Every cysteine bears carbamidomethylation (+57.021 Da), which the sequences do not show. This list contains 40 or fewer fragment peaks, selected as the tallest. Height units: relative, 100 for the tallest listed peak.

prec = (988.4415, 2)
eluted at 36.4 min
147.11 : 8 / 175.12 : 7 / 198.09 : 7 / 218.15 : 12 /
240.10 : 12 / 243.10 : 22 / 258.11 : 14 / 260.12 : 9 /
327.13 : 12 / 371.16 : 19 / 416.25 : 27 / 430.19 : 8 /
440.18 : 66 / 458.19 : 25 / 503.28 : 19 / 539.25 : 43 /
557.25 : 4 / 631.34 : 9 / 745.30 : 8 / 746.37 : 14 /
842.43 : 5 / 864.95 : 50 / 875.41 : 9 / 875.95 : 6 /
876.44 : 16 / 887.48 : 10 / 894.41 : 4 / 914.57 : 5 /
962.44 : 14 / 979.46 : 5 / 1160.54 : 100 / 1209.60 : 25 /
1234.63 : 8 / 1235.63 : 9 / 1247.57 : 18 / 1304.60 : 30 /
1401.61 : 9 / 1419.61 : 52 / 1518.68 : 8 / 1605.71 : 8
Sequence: [Acetyl]-AEQSVDGSPTSEDQSPTAK
Confidence in the match: high
Modified residues: acetylation on the N-terminus
Calculated mass: 1974.8654 Da
Explained intensity: 75%
Taxon: Nasonia vitripennis
Residues the ladder does not order: A1-E2, P9-T10, P16-T17
Annotated peaks: {"147.11": "y(1)", "218.15": "y(2)", "240.10": "int(EQ-H2O)", "243.10": "b(2)", "258.11": "int(EQ)", "371.16": "b(3)", "416.25": "y(4)", "430.19": "a(4)", "440.18": "b(4)-H2O", "458.19": "b(4)", "503.28": "y(5)", "539.25": "b(5)-H2O", "557.25": "b(5)", "631.34": "y(6)", "746.37": "y(7)", "875.41": "y(8)", "962.44": "y(9)", "1160.54": "y(11)", "1247.57": "y(12)", "1304.60": "y(13)", "1401.61": "y(14)-H2O", "1419.61": "y(14)", "1518.68": "y(15)", "1605.71": "y(16)"}

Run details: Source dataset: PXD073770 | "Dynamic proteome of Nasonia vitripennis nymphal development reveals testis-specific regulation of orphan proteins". The sample comes from Nasonia vitripennis. Cleavage enzyme: trypsin. Data were collected on Q Exactive HF.